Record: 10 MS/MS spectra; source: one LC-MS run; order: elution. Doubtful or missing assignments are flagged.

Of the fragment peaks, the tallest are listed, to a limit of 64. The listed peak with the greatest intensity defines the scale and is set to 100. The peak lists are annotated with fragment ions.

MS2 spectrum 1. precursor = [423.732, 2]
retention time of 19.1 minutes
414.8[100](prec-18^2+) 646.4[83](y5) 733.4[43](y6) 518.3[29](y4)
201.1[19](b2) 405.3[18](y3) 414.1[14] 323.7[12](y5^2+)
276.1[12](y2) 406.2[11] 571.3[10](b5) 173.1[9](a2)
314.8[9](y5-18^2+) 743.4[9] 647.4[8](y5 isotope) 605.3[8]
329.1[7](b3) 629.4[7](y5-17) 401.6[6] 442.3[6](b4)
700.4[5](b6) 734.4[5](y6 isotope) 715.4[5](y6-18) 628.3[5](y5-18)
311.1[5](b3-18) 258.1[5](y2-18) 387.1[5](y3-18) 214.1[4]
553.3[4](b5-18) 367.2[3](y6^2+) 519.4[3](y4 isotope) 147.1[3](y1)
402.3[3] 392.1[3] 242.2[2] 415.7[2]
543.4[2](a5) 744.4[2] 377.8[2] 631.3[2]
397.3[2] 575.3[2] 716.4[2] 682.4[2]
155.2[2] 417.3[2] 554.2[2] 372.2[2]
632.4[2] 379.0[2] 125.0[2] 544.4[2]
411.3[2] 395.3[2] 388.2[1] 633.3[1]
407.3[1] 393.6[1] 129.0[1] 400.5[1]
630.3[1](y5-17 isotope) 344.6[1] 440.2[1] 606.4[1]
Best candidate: LSQLEEK
Chance of being right: 95%
Next best: -
Modified residues: none
Backbone bonds with an ion: 6 of 6
Taxon: Butyrivibrio fibrisolvens

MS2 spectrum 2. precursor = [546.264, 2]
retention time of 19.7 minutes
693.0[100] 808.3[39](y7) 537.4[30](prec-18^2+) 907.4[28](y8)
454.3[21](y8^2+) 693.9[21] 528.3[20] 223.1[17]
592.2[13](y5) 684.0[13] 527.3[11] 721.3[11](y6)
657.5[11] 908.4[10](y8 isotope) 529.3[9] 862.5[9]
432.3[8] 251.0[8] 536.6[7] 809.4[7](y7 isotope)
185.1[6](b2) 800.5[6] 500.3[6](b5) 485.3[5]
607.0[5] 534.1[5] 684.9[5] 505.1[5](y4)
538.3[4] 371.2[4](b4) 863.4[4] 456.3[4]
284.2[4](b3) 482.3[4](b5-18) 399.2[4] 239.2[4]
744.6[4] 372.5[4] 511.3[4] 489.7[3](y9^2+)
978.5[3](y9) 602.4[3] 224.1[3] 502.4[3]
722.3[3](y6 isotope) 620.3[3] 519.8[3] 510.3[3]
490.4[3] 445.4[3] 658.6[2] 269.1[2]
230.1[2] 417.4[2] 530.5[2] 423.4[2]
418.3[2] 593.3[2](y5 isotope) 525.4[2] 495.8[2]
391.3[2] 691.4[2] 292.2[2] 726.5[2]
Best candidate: LAVSESDNEK
Chance of being right: 95%
Next best: -
Modified residues: none
Backbone bonds with an ion: 6 of 9
Taxon: Butyrivibrio fibrisolvens

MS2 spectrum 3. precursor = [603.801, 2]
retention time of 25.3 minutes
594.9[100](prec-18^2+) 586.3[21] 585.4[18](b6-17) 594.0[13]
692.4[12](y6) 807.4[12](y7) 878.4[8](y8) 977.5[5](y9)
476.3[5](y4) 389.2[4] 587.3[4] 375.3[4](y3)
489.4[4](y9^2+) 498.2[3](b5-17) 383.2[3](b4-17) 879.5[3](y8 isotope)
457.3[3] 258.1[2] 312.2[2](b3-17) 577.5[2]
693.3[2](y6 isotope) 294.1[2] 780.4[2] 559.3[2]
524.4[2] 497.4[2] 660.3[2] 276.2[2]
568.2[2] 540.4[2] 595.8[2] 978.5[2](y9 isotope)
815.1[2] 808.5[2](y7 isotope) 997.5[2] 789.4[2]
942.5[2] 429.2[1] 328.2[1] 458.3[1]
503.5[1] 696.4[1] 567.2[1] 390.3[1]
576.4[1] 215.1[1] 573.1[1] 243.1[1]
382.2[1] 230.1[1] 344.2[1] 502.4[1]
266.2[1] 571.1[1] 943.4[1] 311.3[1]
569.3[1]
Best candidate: QTVADSETSIR
Chance of being right: 95%
Next best: -
Modified residues: none
Backbone bonds with an ion: 6 of 10
Taxon: Butyrivibrio fibrisolvens

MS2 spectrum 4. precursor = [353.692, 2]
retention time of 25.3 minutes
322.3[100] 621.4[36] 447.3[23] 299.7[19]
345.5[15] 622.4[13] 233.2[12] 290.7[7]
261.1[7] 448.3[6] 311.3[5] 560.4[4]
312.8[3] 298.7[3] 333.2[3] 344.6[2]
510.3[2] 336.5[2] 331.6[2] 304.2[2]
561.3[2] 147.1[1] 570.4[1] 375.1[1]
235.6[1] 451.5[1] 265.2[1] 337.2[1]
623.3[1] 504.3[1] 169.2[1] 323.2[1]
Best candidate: unassigned

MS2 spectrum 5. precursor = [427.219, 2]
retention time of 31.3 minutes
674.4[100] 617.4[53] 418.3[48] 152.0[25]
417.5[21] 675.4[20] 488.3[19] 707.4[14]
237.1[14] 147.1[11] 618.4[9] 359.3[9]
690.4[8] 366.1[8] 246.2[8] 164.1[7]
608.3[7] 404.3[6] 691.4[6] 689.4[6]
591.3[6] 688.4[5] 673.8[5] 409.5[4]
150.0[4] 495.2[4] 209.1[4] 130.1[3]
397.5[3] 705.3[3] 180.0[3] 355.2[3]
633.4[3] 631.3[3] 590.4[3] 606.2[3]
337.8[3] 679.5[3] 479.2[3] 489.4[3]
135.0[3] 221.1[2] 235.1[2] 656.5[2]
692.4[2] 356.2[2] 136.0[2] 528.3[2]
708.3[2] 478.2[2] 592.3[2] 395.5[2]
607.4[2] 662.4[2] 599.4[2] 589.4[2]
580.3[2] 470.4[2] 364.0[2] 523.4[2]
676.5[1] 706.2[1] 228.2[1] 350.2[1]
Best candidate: unknown

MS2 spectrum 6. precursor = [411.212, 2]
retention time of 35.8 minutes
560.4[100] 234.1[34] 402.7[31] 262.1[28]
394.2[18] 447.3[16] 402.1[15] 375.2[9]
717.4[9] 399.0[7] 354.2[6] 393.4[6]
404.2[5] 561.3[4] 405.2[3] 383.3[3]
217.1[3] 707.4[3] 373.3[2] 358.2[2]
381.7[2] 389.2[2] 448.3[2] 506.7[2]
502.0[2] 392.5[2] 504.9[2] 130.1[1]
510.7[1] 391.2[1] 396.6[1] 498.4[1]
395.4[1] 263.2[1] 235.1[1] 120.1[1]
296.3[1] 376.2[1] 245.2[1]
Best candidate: unassigned

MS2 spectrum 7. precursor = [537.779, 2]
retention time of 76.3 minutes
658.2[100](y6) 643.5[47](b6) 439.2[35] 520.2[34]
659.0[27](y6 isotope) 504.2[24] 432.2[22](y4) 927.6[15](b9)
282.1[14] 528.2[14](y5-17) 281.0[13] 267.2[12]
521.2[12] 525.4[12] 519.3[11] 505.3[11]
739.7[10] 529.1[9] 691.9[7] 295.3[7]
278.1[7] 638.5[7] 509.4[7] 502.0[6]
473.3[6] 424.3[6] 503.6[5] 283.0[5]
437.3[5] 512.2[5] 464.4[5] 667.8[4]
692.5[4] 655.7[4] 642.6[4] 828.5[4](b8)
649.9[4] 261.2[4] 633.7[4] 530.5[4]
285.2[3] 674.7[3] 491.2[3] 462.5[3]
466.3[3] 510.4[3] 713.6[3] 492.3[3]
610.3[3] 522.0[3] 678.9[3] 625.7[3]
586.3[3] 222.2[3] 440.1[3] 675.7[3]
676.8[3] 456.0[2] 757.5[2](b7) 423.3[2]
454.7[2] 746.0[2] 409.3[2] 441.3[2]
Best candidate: AVMDIINAVE
Chance of being right: 50%
Next best: -

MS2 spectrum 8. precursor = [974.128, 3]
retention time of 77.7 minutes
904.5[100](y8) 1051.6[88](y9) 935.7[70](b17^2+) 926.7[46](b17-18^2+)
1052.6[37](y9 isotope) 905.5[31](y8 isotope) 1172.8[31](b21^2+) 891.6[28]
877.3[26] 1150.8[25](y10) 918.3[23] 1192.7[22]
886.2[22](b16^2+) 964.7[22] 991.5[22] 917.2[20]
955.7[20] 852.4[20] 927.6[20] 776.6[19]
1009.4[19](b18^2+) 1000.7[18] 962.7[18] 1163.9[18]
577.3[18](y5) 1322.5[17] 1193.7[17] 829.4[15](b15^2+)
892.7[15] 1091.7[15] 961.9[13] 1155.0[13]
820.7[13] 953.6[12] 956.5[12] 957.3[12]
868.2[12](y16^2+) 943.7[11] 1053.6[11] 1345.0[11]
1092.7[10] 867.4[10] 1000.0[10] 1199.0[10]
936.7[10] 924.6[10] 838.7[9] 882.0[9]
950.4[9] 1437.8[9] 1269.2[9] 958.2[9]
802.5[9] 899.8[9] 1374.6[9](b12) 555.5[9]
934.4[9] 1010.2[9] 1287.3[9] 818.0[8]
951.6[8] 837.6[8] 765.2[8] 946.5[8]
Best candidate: ELAEHLTNFMTSPADLVFPTEPMDSK
Chance of being right: 90%
Next best: -
Modified residues: none
Backbone bonds with an ion: 7 of 25
Taxon: Butyrivibrio fibrisolvens

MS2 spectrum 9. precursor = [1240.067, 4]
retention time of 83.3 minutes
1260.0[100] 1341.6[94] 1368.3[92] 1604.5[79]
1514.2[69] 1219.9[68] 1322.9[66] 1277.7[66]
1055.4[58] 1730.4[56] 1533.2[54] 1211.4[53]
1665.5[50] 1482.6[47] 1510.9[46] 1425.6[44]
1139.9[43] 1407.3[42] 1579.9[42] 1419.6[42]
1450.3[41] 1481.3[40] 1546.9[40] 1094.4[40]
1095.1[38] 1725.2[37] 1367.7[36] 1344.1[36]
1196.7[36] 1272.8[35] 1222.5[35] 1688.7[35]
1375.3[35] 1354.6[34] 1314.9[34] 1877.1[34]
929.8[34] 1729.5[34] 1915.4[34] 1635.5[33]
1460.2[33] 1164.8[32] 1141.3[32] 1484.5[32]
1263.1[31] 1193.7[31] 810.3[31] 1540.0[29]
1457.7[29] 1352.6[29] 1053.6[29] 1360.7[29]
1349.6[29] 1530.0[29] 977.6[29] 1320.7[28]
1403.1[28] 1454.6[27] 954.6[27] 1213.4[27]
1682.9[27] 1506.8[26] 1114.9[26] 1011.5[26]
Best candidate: unidentified

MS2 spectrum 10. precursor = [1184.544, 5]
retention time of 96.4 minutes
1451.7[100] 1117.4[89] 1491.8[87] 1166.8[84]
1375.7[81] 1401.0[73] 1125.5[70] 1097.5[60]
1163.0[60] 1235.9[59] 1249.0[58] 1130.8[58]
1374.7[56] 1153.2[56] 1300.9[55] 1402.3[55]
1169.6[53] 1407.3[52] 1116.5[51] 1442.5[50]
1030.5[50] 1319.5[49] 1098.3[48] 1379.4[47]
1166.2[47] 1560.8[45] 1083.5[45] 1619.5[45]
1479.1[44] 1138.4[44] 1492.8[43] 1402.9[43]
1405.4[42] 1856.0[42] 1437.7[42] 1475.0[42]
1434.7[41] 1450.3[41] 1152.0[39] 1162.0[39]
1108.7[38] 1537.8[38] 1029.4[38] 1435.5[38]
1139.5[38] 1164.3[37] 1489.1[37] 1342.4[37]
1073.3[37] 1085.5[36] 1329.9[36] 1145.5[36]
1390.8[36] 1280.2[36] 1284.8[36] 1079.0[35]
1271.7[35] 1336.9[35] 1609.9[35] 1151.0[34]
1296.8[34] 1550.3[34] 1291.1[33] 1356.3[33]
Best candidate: no reliable match

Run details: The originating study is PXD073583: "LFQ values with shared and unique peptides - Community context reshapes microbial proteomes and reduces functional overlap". Conditions of this sample: medium: YCFA medium. The protein sample was treated with trypsin for digestion. Peptides were fragmented with CID. Fragment m/z values are accurate only to about 0.5.